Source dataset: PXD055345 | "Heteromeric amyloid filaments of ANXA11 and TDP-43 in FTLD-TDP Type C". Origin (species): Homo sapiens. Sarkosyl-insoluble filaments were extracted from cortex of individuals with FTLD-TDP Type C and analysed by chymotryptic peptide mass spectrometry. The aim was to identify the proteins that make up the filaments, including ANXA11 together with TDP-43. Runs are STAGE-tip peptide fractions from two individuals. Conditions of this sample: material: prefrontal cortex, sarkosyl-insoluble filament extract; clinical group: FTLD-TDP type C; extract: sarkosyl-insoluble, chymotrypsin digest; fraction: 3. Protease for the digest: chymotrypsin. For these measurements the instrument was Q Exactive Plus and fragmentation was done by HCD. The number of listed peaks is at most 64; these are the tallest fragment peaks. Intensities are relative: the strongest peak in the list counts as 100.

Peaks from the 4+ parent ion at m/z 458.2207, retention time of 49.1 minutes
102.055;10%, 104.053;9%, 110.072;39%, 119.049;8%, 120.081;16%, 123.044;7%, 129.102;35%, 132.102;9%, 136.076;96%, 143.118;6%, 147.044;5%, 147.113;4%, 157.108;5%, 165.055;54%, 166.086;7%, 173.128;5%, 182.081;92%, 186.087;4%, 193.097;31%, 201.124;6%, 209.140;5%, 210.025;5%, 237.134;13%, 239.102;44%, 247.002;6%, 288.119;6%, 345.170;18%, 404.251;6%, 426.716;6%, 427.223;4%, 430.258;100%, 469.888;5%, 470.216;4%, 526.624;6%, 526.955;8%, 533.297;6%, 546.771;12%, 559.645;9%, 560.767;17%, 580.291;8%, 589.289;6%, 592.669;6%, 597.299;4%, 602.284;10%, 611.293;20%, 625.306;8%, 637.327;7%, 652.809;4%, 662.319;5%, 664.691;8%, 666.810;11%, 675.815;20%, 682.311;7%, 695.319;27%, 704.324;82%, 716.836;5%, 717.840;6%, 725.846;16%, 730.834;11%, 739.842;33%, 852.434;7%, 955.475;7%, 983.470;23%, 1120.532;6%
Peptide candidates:
- RHTTELNMHTEGALGY - secure, 99%
Mods: none
Monoisotopic mass: 1828.8526 Da
Precursor error: +0.6 ppm
Explained intensity: 55%
Cleavages seen: 10 of 15
Precursor neutral mass: 1828.854 Da
Order taken from the database: R1-E5, L6-N7
Interpreted peaks:
102.055: imm(E)
104.053: imm(M)
110.072: imm(H)
136.076: imm(Y)
182.081: y1
239.102: y2
288.119: internal-TEG
426.716: b7++
469.888: b12+++
560.767: b9++
602.284: b10-H2O++
611.293: b10++
625.306: b5
666.810: b11-H2O++
675.815: b11++
695.319: b12-H2O++
704.324: b12++
730.834: b13-H2O++
739.842: b13++
852.434: b7
955.475: a8
983.470: b8
1120.532: b9